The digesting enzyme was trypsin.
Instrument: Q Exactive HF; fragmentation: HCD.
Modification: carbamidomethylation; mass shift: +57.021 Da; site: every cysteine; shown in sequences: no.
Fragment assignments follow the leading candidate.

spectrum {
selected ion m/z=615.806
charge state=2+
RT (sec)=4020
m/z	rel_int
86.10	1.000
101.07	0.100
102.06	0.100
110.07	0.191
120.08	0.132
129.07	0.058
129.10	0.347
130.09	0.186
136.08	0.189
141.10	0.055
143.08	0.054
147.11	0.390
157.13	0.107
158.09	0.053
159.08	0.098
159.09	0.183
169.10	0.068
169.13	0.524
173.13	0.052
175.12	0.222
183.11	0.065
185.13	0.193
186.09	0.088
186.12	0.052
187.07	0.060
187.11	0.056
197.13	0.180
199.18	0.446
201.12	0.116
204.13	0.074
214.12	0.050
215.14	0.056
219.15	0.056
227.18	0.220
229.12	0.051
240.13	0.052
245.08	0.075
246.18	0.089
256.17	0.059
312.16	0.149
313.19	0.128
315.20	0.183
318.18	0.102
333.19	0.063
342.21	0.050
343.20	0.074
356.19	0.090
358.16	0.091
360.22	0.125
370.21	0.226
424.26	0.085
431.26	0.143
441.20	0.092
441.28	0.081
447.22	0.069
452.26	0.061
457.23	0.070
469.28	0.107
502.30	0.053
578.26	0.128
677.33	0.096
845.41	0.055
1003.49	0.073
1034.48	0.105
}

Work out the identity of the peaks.
147.11 y1
204.13 y2
318.18 y3
447.22 y4
578.26 y5
677.33 y6
1034.48 y9
197.13 b2
312.16 b3
441.20 b4
129.10 y1-H2O
130.09 y1-NH3
186.12 y2-H2O
187.11 y2-NH3
169.13 a2
358.16 int. DEI
86.10 immonium L/I
102.06 immonium E

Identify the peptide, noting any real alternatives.
PVDEIVMENGK (prob. 99%)

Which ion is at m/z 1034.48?
The ion y9 gives the peak at m/z 1034.48; it corresponds to the last 9 residues (DEIVMENGK), charge 1+.

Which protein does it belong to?
Rab GDP dissociation inhibitor (gdi-1, Q2V4S2, Caenorhabditis elegans), residues 255 to 265.